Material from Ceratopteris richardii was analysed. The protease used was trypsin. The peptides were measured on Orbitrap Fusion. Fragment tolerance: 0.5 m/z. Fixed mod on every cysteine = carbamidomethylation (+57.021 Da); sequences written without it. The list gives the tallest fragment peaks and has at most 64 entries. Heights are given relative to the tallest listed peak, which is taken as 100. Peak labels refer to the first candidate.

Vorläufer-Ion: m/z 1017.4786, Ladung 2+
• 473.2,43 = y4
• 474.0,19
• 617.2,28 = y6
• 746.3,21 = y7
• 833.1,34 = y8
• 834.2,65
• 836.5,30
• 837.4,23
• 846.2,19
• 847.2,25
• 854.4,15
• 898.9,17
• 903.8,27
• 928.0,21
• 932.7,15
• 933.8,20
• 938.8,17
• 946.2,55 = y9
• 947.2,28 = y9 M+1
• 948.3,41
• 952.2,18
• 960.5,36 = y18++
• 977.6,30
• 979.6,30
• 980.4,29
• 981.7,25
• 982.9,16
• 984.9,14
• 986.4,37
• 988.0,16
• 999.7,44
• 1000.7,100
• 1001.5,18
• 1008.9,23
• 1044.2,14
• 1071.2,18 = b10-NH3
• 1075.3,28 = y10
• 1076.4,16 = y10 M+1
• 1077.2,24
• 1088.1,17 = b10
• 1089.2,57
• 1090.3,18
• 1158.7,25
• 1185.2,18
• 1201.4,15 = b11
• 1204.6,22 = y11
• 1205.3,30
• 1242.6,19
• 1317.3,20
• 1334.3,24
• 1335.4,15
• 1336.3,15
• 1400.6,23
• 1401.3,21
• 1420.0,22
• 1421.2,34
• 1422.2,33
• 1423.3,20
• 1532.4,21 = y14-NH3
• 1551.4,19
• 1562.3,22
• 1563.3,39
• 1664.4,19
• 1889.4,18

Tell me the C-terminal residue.
K (lysine).

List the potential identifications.
LGLSNESEEELSEGSPQTK
Reliability: 0.99
Other candidates: none in contention

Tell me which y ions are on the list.
y4, y6, y7, y8, y9, y10, y11 and y18.

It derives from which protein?
Phospholipase A1 (KP509_02G036600, A0A8T2V7W8), residues 126 to 144.